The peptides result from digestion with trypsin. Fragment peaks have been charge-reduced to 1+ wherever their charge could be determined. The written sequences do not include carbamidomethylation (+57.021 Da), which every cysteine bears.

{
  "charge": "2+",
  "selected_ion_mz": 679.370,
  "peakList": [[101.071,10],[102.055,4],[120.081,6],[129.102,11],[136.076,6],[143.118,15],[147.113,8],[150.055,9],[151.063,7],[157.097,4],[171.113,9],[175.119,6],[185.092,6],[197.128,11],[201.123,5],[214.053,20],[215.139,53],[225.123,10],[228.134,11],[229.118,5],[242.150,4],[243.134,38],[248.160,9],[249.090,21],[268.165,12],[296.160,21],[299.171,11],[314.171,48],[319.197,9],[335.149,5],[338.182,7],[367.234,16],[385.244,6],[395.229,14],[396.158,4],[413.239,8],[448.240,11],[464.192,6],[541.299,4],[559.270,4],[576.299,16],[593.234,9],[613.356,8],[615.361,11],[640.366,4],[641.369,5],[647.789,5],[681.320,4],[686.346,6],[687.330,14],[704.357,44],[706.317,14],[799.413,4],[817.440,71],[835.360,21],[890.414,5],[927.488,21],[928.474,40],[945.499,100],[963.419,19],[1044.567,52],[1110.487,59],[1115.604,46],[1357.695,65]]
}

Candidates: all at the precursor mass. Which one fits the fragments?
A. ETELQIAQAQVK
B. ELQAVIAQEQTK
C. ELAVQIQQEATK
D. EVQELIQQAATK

The answer is C.

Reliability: high
Interpreted peaks:
- imm(Q), 101.07
- a1, 102.06
- y1-H2O, 129.10
- int AV-CO, 143.12
- y1, 147.11
- int AV, 171.11
- a2, 215.14
- b2-H2O, 225.12
- int VQ, 228.13
- int QI, 242.15
- b2, 243.13
- y2, 248.16
- b3-H2O, 296.16
- int AVQ, 299.17
- b3, 314.17
- y3, 319.20
- a4, 385.24
- b4-H2O, 395.23
- b4, 413.24
- y4, 448.24
- b5, 541.30
- y5-NH3, 559.27
- y5, 576.30
- y6-H2O, 686.35
- y6-NH3, 687.33
- y6, 704.36
- y7, 817.44
- y8-H2O, 927.49
- y8-NH3, 928.47
- y8, 945.50
- y9, 1044.57
- y10, 1115.60